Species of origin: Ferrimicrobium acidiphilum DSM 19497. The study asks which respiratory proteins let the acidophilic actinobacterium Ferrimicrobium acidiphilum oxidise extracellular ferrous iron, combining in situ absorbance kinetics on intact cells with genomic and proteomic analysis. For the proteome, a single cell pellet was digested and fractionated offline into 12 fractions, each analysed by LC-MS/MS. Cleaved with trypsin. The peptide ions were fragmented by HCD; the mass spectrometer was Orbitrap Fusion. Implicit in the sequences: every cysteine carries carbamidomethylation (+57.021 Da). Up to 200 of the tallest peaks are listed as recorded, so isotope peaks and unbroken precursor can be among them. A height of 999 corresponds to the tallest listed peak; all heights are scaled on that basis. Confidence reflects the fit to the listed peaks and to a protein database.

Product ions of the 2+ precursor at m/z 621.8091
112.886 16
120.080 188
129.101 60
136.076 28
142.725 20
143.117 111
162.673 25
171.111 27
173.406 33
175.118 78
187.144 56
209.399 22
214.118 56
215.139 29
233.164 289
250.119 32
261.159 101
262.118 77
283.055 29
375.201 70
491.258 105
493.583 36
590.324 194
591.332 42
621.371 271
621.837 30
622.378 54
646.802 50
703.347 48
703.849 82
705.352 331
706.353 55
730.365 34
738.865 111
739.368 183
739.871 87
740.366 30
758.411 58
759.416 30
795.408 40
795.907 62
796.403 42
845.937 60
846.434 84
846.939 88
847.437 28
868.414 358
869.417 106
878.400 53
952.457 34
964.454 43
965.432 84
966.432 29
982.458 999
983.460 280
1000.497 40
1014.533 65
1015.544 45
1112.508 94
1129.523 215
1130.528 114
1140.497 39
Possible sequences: {"IFNYDVNTTR": 0.99}
Elemental formula: C55H83N15O18 | Theoretical neutral mass: 1241.6041 Da | Precursor mass error: -0.3 ppm | Species: Ferrimicrobium acidiphilum | Order not shown by the fragments: N7-T9
Interpreted peaks: y1 +R 175.118; y4 +NTT 491.258; y5 +V 590.324; y6 +D 705.352; y7 +Y 868.414; y8 +N 982.458; y9 +F 1129.523; b2 +IF 261.159; b3 +N 375.201; y8-H2O 964.454; y8-NH3 965.432; y9-NH3 1112.508; a2 233.164; internal VN 214.118; internal FN 262.118; immonium F 120.080; immonium Y 136.076; y5 isotope 591.332; y6 isotope 706.353; y7 isotope 869.417; y8-NH3 isotope 966.432; y8 isotope 983.460; y9 isotope 1130.528